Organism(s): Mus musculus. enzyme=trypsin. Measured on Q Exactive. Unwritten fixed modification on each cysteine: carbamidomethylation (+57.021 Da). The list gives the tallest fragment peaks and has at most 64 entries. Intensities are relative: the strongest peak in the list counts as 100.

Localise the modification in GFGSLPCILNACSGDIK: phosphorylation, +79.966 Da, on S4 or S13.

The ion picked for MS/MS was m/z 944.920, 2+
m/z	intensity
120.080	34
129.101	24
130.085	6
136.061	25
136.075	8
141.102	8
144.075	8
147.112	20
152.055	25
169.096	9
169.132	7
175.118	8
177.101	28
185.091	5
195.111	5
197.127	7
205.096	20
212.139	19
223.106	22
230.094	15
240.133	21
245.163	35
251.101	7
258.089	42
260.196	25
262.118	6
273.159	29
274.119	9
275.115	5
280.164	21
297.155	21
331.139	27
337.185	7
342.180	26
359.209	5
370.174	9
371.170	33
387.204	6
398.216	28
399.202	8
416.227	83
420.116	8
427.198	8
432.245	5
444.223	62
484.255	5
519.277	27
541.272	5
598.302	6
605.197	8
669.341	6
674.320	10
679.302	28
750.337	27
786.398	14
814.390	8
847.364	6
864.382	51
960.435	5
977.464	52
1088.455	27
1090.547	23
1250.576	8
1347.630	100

The modification sits at S4, so the peptide is GFGS(+79.97)LPCILNACSGDIK. The observation of y8 at 864.382, y9 at 977.464 and y12 at 1347.630 is consistent with S4 and inconsistent with S13.

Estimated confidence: 0.99
What each peak is: y1 at 147.112, y2 at 260.196, y4 at 432.245, y5 at 519.277, y6 at 679.302, y7 at 750.337, y8 at 864.382, y9 at 977.464, y10 at 1090.547, y11 at 1250.576, y12 at 1347.630, y12 2+ at 674.320, b2 at 205.096, b3 at 262.118, y1-H2O at 129.101, y1-NH3 at 130.085, y8-NH3 at 847.364, y9-NH3 at 960.435, b4-H3PO4 at 331.139, b5-H3PO4 at 444.223, b6-H3PO4 at 541.272, b8-H3PO4 at 814.390, a2 at 177.101, internal PC-CO at 230.094, internal PC at 258.089, internal CI at 274.119, internal LPC at 371.170, internal CIL at 387.204, internal CSGD at 420.116, internal LPCI at 484.255, internal PCILN at 598.302, immonium F at 120.080